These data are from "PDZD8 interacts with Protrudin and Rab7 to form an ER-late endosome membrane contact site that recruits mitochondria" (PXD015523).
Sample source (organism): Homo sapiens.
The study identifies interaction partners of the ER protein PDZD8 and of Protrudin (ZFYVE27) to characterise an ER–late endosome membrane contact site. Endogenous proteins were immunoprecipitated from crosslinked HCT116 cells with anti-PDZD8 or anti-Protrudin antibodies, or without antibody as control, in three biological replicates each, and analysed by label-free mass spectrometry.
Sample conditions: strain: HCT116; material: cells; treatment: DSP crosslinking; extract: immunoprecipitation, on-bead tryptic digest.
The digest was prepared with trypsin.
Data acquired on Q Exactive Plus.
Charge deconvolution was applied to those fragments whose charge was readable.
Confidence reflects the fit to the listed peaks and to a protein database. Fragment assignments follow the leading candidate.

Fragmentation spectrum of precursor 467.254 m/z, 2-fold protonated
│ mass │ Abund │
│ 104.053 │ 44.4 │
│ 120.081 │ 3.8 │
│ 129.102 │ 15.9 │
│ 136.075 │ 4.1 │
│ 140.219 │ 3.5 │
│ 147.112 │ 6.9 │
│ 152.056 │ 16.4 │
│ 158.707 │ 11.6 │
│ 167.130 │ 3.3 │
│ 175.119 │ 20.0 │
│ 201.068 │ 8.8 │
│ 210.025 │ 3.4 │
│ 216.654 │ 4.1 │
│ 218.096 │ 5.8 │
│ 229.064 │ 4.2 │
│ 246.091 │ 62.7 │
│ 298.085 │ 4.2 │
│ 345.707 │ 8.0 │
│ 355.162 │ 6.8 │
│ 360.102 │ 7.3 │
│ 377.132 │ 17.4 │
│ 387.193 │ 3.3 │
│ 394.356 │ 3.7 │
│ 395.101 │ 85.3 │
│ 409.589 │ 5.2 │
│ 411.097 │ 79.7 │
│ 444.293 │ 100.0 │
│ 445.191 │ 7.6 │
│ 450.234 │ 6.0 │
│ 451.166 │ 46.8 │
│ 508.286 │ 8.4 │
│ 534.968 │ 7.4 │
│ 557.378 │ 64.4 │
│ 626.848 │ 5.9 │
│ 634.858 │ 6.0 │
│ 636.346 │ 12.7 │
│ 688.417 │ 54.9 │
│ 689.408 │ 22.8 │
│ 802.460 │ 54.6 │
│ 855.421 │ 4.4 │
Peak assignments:
y1 +R 175.12
y4 +GLV 444.29
y5 +I 557.38
y6 +M 688.42
y7 +N 802.46
b2 +MN 246.09
b3 +M 377.13
b2-17 229.06
b3-17 360.10
a2 218.10
immonium M 104.05
Leading candidate: MNMIGLVR (prob. 99%)
Mods: none
Molecular formula: C39H72N12O10S2
Monoisotopic mass: 932.4936 Da
Explained intensity: 52%
Bond coverage: 5 of 7